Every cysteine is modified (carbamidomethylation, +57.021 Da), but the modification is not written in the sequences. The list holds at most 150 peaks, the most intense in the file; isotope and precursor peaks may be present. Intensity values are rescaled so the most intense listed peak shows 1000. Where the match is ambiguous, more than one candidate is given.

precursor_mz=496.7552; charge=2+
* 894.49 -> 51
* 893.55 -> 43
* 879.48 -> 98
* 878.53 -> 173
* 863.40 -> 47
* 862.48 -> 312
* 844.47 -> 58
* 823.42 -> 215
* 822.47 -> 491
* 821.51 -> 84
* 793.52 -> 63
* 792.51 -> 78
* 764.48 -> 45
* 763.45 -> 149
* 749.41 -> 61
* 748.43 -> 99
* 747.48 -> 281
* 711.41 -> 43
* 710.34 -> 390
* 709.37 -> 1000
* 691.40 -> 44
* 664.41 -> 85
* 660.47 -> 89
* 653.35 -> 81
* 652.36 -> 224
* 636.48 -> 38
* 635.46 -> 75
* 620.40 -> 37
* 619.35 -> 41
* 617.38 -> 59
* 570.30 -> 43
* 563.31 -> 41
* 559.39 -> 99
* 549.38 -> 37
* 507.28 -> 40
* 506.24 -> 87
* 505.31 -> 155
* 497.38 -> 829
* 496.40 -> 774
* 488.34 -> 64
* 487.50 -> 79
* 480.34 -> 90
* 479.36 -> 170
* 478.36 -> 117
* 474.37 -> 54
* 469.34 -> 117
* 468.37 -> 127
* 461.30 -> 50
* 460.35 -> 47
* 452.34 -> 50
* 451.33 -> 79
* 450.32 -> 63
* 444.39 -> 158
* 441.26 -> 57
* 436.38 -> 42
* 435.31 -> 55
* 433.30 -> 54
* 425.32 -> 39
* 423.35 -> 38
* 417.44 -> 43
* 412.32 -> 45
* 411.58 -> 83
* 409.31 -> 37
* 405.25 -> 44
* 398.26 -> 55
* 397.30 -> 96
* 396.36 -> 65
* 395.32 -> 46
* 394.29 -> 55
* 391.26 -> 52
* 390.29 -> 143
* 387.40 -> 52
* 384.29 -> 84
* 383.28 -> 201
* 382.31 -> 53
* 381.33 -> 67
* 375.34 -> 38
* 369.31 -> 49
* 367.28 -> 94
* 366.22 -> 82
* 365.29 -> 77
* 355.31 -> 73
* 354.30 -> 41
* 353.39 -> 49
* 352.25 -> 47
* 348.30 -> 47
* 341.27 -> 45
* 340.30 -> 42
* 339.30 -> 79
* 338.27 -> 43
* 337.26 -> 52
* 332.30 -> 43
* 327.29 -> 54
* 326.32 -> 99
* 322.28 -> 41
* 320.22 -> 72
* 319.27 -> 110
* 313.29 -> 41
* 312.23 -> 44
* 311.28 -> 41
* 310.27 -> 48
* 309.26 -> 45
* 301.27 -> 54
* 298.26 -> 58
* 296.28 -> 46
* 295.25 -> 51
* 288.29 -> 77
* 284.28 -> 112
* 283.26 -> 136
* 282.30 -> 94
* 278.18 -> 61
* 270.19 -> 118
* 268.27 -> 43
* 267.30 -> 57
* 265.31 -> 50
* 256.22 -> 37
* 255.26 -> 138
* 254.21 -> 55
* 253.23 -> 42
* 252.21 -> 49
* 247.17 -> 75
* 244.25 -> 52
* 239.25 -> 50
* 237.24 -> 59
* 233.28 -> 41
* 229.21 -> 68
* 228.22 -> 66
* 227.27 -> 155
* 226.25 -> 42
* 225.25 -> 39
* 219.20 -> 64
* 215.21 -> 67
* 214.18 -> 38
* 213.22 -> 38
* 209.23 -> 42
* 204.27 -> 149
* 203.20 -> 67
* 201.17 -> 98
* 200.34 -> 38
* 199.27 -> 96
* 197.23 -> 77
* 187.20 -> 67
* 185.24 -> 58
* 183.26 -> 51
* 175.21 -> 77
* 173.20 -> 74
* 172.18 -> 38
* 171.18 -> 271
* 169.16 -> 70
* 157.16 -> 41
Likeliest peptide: GLLGFDAN[Deamidated]GK, 0.98
PTMs: deamidation on N8 | Molecular formula: C44H69N11O15 | Theoretical neutral mass: 991.4975 Da | Mass error: -1.6 ppm | Matched intensity: 25% | Bonds covered: 8 of 9 | Precursor neutral mass: 991.496 Da | Residues whose order the peaks leave open: G9-K10
Ion assignments:
709.37 → y7
822.47 → y8
710.34 → y7 13C
171.18 → b2
652.36 → y6
823.42 → y8 13C
505.31 → y5
204.27 → y2
390.29 → y4
468.37 → y9++
284.28 → b3
319.27 → y3
653.35 → y6 13C
391.26 → y4 13C
341.27 → b4
691.40 → y7-H2O

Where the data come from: Digested with trypsin. Instrument = Orbitrap Fusion Lumos; fragmentation = HCD. Fragment masses are of low resolution, good to about 0.5 m/z.